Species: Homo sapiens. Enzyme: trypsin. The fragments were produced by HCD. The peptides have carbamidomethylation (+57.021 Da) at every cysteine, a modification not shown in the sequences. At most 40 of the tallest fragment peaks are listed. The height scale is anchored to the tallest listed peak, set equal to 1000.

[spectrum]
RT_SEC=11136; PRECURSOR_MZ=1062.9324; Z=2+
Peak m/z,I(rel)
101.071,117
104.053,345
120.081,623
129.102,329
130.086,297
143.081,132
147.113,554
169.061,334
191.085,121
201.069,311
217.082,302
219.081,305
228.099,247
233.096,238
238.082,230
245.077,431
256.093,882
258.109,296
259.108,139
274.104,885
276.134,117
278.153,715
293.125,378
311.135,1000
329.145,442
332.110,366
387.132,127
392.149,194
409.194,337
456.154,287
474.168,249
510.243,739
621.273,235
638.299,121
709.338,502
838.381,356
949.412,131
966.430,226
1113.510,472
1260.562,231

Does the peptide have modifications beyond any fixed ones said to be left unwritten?
No, none to report.

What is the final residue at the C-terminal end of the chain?
The residue is lysine (K).

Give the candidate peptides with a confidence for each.
- EGSMSEDEFFQEAQTMMK | 99%

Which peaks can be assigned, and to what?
[(147.113, "y1"), (278.153, "y2"), (409.194, "y3"), (510.243, "y4"), (638.299, "y5"), (709.338, "y6"), (838.381, "y7"), (966.430, "y8"), (1113.510, "y9"), (274.104, "b3"), (129.102, "y1-H2O"), (130.086, "y1-NH3"), (621.273, "y5-NH3"), (949.412, "y8-NH3"), (169.061, "b2-H2O"), (256.093, "b3-H2O"), (387.132, "b4-H2O"), (474.168, "b5-H2O"), (191.085, "internal SM-CO"), (201.069, "internal SM-H2O"), (217.082, "internal SE"), (219.081, "internal SM"), (233.096, "internal TM"), (245.077, "internal ED"), (258.109, "internal QE"), (276.134, "internal FQ"), (311.135, "internal QEA-H2O"), (329.145, "internal QEA"), (332.110, "internal SED"), (101.071, "imm. Q"), (104.053, "imm. M"), (120.081, "imm. F")]

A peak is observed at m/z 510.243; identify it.
The annotation at m/z 510.243 is y4, which stands for the last 4 residues (TMMK), charge 1+.

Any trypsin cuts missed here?
None were missed.

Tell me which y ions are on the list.
y1, y2, y3, y4, y5, y6, y7, y8 and y9.

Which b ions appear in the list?
b3.